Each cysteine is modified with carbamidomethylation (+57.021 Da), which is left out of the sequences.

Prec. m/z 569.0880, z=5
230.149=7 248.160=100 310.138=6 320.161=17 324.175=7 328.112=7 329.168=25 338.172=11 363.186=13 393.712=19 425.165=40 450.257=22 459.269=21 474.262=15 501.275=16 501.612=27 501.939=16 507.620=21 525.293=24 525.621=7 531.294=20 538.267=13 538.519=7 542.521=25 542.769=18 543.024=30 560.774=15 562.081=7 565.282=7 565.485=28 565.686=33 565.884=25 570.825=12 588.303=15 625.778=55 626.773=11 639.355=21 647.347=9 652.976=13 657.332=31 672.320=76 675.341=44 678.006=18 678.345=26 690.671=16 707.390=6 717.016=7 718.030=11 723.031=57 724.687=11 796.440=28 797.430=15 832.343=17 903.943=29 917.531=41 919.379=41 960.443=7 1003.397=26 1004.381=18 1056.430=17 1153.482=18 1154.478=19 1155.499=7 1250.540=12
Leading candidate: RKSESSPIVRHAATAPPHSCPPDDTK
Probability correct: 99%
Could also be: none found
Modifications: only the fixed ones | Formula: C119H193N39O40S | Mass error: +1.7 ppm | Backbone bonds with an ion: 17 of 25 | Protein: Centromere protein C (CENPC, Q03188) | Measured neutral mass: 2840.404 Da | Order not shown by the fragments: R1-E4, V9-R10, A13-T14, P21-D23, T25-K26
Explained peaks:
mz,ion
230.149,y2-H2O
248.160,y2
310.138,PPD internal
328.112,PDD internal
329.168,b6-H2O 2+
338.172,b6 2+
363.186,y3
425.165,PPDD internal
450.257,b12 3+
501.275,b4
507.620,b14 3+
531.294,b15 3+
565.485,prec-H2O 5+
565.686,prec-NH3 5+
565.884,prec-NH3 5+ iso1
570.825,b10 2+
588.303,b5
625.778,y11 2+
639.355,b11 2+
647.347,a6
652.976,y18 3+
657.332,b6-H2O
672.320,y6
675.341,b6
690.671,y19 3+
723.031,y20 3+
796.440,b15 2+
832.343,y7
919.379,y8
1056.430,y9
1153.482,y10
1154.478,y10 iso1
1250.540,y11

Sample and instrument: Material from Homo sapiens was analysed. Conditions of this sample: strain: U2OS; treatment: hydroxyurea; time: 24 h; extract: His10-SUMO-2 conjugate purification (denaturing). Peptides were generated by digestion with trypsin. MS/MS fragmentation: HCD.